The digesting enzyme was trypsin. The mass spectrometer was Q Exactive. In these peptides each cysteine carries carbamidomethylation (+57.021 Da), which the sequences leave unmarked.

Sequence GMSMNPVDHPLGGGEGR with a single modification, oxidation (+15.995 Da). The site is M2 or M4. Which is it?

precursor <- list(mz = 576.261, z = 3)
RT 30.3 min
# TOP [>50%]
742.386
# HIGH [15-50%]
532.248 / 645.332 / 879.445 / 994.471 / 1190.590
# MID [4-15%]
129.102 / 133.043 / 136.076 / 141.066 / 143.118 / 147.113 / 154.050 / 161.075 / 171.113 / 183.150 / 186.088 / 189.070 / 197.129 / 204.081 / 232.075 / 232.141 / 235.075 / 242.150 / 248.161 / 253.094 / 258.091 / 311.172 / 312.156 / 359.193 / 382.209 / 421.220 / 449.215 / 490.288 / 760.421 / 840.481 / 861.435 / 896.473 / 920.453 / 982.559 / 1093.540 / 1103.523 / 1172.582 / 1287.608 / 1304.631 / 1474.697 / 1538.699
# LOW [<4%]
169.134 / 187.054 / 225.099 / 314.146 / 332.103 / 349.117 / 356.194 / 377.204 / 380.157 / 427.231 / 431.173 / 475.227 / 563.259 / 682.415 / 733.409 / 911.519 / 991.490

The modified residue is M4: GMSM(ox)NPVDHPLGGGEGR. It is M4, and not M2, that fits b2 at 189.070 and y15 at 1538.699.

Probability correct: 98%
Ions assigned:
  143.12 LG-CO internal
  161.08 a2
  169.13 PV-CO internal
  171.11 LG internal
  189.07 b2
  197.13 PV internal
  225.10 DH-CO internal
  232.14 y2
  235.08 SM(ox) internal
  253.09 DH internal
  258.09 b3-H2O
  311.17 NPV internal
  312.16 PVD internal
  349.12 SM(ox)N internal
  382.21 PLGGG internal
  449.22 PVDH internal
  475.23 y5
  532.25 y6
  645.33 y7
  742.39 y8
  861.44 y9-H2O
  879.45 y9
  994.47 y10
  1093.54 y11
  1172.58 y12-H2O
  1190.59 y12
  1287.61 y13-NH3
  1304.63 y13
  1474.70 y15-CH4SO
  1538.70 y15